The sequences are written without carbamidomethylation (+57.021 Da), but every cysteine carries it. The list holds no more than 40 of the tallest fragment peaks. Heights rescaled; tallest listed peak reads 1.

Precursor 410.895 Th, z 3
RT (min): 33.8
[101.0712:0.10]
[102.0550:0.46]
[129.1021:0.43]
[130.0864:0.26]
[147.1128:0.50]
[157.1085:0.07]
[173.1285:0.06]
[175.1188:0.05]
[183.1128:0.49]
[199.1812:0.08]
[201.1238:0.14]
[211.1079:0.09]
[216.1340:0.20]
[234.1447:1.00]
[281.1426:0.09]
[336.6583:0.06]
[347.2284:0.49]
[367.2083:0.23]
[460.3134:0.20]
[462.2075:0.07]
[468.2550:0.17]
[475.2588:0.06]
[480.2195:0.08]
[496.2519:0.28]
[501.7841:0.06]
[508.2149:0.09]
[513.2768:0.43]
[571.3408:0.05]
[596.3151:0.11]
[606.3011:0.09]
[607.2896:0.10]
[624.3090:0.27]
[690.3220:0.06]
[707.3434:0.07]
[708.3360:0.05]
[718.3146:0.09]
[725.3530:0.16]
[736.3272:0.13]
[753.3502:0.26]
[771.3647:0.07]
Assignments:
234.1447 → y2
147.1128 → y1
347.2284 → y3
102.0550 → a1
129.1021 → y1-H2O
513.2768 → int(VREQ)
496.2519 → b4-H2O
624.3090 → b5-H2O
130.0864 → y1-NH3
753.3502 → b6-H2O
367.2083 → b3-H2O
460.3134 → y4
216.1340 → y2-H2O
201.1238 → a2
101.0712 → imm(Q)
211.1079 → b2-H2O
771.3647 → b6
501.7841 → y8(2+)
571.3408 → y5-H2O
Match: EVREQELLSK [99%]
Mods: none | Calculated mass: 1229.6616 Da | Matched intensity: 71% | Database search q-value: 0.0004 | Measured neutral mass: 1229.663 Da

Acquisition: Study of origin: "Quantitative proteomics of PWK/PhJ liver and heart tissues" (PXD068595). Sample from Mus musculus. Conditions of this sample: strain: PWK/PhJ; material: heart. Protease for the digest: trypsin. Note that the data were acquired on Orbitrap Exploris 480 with HCD fragmentation.